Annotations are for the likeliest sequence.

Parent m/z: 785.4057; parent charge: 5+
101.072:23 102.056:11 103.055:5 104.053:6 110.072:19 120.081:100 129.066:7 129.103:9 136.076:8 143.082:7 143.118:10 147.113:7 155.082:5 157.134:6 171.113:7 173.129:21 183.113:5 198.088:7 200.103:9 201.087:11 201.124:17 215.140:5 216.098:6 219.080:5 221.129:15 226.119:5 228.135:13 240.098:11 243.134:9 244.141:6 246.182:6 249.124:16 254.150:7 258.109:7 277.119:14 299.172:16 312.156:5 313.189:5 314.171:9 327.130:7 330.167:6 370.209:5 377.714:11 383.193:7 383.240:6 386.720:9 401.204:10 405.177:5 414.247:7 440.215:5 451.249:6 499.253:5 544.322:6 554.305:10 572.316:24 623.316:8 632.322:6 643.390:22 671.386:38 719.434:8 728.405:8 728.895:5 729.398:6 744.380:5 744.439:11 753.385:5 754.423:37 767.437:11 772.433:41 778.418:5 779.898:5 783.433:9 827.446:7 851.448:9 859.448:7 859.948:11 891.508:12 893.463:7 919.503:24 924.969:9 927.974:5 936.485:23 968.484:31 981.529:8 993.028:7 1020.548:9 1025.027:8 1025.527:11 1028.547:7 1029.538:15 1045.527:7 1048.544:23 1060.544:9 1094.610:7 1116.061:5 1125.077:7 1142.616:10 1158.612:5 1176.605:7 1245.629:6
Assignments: {"101.072": "immonium Q", "102.056": "immonium E", "104.053": "immonium M", "110.072": "immonium H", "120.081": "immonium F", "129.103": "y_1-H2O", "143.118": "GI-CO internal", "147.113": "y_1", "171.113": "GI internal", "173.129": "TV-CO internal", "183.113": "TV-H2O internal", "198.088": "QS-H2O internal", "200.103": "QA internal", "201.087": "EA internal", "201.124": "TV internal", "215.140": "IE-CO internal", "216.098": "QS internal", "219.080": "SM internal", "221.129": "TF-CO internal", "228.135": "VQ internal", "240.098": "EQ-H2O internal", "243.134": "IE internal", "244.141": "b_2", "246.182": "y_2", "249.124": "TF internal", "258.109": "EQ internal", "277.119": "FE internal", "299.172": "AVQ internal", "312.156": "SIE-H2O internal", "313.189": "QAI internal", "314.171": "y_5^2+", "330.167": "SIE internal", "370.209": "AVQA internal", "377.714": "b_8-H2O^2+", "383.240": "y_3", "386.720": "b_8^2+", "401.204": "SIEA internal", "405.177": "FEQ internal", "414.247": "b_4", "451.249": "b_9-H2O^2+", "544.322": "a_6", "554.305": "b_6-H2O", "572.316": "b_6", "623.316": "b_12-H2O^2+", "632.322": "b_12^2+", "643.390": "a_7", "671.386": "b_7", "719.434": "y_6-CH4SO", "728.895": "y_12^2+", "729.398": "y_12^2+ 13C", "744.380": "b_14-H2O^2+", "744.439": "a_8", "753.385": "b_14^2+", "754.423": "b_8-H2O", "772.433": "b_8", "779.898": "b_15-H2O^2+", "783.433": "y_6", "827.446": "y_14-CH4SO^2+", "859.448": "y_14^2+", "859.948": "y_14^2+ 13C", "891.508": "a_9", "893.463": "b_17-H2O^2+", "919.503": "b_9", "924.969": "y_15^2+", "936.485": "y_16-CH4SO^2+", "968.484": "y_16^2+", "981.529": "y_8-CH4SO", "993.028": "y_17-CH4SO^2+", "1020.548": "a_10", "1025.027": "y_17^2+", "1025.527": "y_17^2+ 13C", "1028.547": "y_18-CH4SO^2+", "1029.538": "b_20-NH3^2+", "1045.527": "y_8", "1048.544": "b_10", "1060.544": "y_18^2+", "1094.610": "y_9-CH4SO", "1116.061": "y_19-NH3^2+", "1158.612": "y_9", "1176.605": "b_11", "1245.629": "b_12-H2O"}
Hits:
* SRGIGTVTFEQSIEAVQAISMFNGQLLFDRPM(+15.99)HVK (80%)
* SRGIGTVTFEQSIEAVQAISM(+15.99)FNGQLLFDRPMHVK (20%)
Positional isomers that this scan does not fully resolve.

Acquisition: The biological source of the sample is Homo sapiens. Ni-NTA purification of 6His-SUMO2(T90K) conjugates from HEK293 cell lysates, Lys-C (optionally Glu-C) digestion, anti-diGly-lysine peptide immunoprecipitation, LC-MS/MS on Q Exactive. Sample details: material: cells; method: Q Exactive LC-MS/MS. Fragmentation method: HCD.